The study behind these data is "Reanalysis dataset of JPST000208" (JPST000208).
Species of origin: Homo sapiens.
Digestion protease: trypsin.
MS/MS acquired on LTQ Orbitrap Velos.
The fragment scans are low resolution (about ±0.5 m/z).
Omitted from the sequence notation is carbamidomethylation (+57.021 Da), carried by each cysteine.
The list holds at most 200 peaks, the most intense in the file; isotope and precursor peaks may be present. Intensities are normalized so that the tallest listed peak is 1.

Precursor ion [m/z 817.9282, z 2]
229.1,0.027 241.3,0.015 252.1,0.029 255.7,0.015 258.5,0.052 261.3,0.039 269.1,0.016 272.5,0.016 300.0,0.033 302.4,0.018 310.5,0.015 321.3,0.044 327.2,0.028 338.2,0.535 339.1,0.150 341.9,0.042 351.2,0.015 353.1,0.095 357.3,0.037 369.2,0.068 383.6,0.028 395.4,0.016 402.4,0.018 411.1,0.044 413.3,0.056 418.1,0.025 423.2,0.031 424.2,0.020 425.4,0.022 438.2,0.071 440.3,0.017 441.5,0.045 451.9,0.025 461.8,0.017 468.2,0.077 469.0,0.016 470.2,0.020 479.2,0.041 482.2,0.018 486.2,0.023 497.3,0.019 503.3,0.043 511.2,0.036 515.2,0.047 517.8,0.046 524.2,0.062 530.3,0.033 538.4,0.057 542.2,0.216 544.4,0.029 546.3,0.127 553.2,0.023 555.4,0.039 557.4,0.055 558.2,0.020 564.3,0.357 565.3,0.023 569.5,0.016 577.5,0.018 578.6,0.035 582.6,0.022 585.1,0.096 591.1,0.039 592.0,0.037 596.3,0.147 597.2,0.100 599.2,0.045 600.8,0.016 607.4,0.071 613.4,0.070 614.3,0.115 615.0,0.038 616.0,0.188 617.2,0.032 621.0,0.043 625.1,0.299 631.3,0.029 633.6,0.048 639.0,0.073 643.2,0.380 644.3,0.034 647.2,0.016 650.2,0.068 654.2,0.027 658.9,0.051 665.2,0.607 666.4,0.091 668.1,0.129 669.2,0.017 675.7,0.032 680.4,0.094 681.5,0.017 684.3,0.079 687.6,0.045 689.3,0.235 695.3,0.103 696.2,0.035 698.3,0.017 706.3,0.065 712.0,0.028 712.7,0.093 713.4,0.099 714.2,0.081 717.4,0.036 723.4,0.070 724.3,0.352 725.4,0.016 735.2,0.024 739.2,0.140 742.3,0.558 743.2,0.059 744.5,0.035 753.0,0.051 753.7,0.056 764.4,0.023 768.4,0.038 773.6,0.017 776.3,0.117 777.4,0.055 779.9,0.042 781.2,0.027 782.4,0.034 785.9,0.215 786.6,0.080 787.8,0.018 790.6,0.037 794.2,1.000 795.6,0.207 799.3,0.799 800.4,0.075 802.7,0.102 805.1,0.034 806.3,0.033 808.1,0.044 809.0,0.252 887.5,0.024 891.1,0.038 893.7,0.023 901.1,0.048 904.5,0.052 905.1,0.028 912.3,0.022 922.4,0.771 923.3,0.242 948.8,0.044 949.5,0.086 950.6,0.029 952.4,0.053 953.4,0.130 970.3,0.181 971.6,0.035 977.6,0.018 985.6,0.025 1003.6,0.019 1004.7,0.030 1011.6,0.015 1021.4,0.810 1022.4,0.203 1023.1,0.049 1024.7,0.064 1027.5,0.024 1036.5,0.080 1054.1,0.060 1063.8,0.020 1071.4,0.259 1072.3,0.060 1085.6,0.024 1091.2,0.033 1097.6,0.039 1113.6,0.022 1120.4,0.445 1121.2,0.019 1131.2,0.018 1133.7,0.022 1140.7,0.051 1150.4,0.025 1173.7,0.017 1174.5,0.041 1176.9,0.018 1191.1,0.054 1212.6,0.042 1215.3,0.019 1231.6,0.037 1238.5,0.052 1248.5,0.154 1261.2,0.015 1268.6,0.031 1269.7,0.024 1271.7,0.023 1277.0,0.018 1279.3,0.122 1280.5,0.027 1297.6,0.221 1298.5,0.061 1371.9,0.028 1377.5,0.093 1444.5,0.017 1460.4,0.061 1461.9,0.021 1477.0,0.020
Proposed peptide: SAVEQVVKETPEYR
Match probability: 0.99
Also possible: n/a
Modifications: none
Matched intensity: 47%
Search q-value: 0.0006
Source protein: E3 ubiquitin-protein ligase BRE1A (RNF20, Q5VTR2)
Organism: Homo sapiens
Precursor neutral mass: 1633.842 Da
Assignments: y_2 at 338.2, b_5 at 515.2, y_4-H2O at 546.3, y_4 at 564.3, y_4 iso1 at 565.3, b_6-H2O at 596.3, b_6 at 614.3, y_10++ at 625.1, y_5 at 665.2, y_5 iso1 at 666.4, y_11-H2O++ at 680.4, y_11++ at 689.3, b_7-H2O at 695.3, b_7 at 713.4, y_12++ at 739.2, y_6-H2O at 776.3, y_6 at 794.2, prec-H2O++ at 809.0, y_7 at 922.4, y_7 iso1 at 923.3, b_9-H2O at 952.4, b_9-NH3 at 953.4, b_9 at 970.3, y_8 at 1021.4, y_8 iso1 at 1022.4, b_10 at 1071.4, b_10 iso1 at 1072.3, y_9 at 1120.4, y_10 at 1248.5, b_12-NH3 at 1280.5, b_12 at 1297.6, b_12 iso1 at 1298.5, y_11 at 1377.5